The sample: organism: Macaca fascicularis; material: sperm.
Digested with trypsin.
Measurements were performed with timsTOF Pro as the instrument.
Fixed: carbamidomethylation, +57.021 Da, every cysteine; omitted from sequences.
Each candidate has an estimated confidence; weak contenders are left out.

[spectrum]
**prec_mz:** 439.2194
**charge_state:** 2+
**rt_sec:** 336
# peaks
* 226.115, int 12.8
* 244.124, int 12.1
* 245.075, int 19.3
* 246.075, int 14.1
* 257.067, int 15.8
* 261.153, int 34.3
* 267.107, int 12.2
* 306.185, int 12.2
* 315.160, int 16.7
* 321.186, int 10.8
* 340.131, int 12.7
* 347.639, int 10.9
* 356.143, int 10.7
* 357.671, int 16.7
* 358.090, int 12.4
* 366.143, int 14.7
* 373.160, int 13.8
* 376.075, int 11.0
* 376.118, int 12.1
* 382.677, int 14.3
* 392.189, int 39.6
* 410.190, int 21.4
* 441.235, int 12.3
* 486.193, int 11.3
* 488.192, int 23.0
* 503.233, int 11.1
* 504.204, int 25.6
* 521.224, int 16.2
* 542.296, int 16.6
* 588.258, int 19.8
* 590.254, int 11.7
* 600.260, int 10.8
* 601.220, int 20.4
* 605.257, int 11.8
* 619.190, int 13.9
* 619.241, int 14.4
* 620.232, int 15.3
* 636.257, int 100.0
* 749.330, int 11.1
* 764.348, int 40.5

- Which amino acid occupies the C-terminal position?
  Residue: lysine (K).

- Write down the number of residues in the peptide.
  The peptide is 7 residues long.

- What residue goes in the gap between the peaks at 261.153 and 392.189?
  The match is methionine (M): gap 131.036, residue mass 131.040.

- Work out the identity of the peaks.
  261.153 y2 +NK | 392.189 y3 +M | 521.224 y4 +E | 636.257 y5 +D | 764.348 y6 +K | 382.677 y6++ | 244.124 y2-NH3 | 504.204 y4-NH3 | 600.260 b5-NH3

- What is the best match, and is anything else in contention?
  LKDEMNK
Reliability: 95%

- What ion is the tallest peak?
  At m/z 636.257: y5, corresponding to the last 5 residues (DEMNK), charge 1+.